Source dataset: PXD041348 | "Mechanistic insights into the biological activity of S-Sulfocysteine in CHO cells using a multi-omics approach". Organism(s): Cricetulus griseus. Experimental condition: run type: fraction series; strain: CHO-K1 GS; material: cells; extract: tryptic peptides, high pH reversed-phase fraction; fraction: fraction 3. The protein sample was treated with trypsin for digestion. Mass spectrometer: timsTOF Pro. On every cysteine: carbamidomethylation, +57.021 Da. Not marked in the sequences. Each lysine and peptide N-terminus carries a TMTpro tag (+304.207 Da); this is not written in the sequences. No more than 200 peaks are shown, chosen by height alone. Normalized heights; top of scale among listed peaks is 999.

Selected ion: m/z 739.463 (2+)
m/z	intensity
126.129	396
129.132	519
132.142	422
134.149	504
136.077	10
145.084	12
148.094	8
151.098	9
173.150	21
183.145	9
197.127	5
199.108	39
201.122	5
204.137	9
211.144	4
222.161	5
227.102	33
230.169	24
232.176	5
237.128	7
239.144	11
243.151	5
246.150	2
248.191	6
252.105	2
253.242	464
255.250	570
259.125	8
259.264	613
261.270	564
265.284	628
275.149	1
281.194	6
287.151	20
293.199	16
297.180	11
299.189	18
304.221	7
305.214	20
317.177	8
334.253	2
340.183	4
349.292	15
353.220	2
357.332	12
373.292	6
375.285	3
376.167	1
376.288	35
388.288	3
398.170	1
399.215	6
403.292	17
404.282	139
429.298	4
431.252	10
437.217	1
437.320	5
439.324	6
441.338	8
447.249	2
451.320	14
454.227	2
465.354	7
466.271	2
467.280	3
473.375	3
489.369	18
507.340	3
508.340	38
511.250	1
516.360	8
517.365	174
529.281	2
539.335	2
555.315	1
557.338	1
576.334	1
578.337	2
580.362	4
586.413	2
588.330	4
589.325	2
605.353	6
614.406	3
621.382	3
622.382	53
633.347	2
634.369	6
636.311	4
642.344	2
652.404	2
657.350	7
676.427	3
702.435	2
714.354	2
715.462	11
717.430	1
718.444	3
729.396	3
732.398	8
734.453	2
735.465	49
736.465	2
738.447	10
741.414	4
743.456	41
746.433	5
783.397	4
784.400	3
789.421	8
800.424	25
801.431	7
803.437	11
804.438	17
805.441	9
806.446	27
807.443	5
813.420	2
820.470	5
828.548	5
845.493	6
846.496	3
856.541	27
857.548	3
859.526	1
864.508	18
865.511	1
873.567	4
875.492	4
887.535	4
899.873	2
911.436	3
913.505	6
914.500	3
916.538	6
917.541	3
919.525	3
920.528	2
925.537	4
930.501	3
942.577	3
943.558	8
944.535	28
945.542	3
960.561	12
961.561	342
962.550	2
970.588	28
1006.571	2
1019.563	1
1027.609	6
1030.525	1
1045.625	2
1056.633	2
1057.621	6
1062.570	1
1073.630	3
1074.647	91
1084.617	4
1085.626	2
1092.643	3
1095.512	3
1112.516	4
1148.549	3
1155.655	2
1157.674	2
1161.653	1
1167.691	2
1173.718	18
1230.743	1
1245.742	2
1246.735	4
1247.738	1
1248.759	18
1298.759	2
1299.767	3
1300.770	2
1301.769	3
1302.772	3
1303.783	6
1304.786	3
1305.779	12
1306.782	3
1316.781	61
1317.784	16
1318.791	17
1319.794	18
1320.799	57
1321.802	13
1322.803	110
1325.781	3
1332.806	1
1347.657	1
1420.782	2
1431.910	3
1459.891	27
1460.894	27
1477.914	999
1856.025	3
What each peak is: 126.129 [reporter]; 129.132 [reporter]; 132.142 [reporter]; 134.149 [reporter]; 305.214 [cleaved tag]; 376.288 [a1]; 404.282 [b1]; 451.320 [y1]; 489.369 [a2]; 508.340 [y2]; 517.365 [b2]; 605.353 [y3-NH3]; 622.382 [y3]; 715.462 [a4]; 718.444 [y4-NH3]; 735.465 [y4]; 736.465 [y4 13C]; 743.456 [b4]; 828.548 [a5]; 856.541 [b5]; 857.548 [b5 13C]; 864.508 [y5]; 865.511 [y5 13C]; 943.558 [y6-H2O]; 944.535 [y6-NH3]; 945.542 [y6-NH3 13C]; 961.561 [y6]; 970.588 [b6]; 1027.609 [b7]; 1056.633 [y7-H2O]; 1057.621 [y7-NH3]; 1074.647 [y7]; 1477.914 [p]
ID: VIPELNGK [0.99]
PTMs: only the fixed ones
Formula: C55[13C]14H118N12[15N]4O18
Monoisotopic mass: 1476.9161 Da
Bonds covered: 7 of 7
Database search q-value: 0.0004
Neutral mass: 1476.911 Da